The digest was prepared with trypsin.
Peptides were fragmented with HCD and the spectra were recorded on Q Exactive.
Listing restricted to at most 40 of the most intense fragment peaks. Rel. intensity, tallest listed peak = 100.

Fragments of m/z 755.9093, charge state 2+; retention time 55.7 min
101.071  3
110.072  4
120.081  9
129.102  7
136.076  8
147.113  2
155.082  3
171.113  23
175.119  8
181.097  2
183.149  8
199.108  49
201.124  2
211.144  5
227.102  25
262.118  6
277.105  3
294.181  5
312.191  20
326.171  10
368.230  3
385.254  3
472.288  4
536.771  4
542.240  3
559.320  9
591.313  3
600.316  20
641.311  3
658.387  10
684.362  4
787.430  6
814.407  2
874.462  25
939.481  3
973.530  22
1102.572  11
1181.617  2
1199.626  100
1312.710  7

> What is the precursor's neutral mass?
1509.804 Da; that is (m/z − 1.00728) times 2.

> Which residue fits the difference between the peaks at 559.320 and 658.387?
Taking the difference yields 99.067, in agreement with valine (V), residue mass 99.068.

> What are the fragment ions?
ion	m/z
y11	1199.626
b2	199.108
y8	874.462
PE internal	227.102
a2	171.113
y9	973.530
y11^2+	600.316
b3	312.191
y10	1102.572
PEV internal	326.171
y6	658.387
y5	559.320
PI-28 internal	183.149
y1	175.119
y12	1312.710
y7	787.430
b3-18	294.181
PI internal	211.144
y4	472.288
y3-17	368.230
y11-18^2+	591.313
y3	385.254
PEVSEV internal	641.311
b2-18	181.097
y11-18	1181.617

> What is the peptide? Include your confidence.
TPIPEVSEVSSPIR - confident, 99%

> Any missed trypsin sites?
Missed cleavages: none.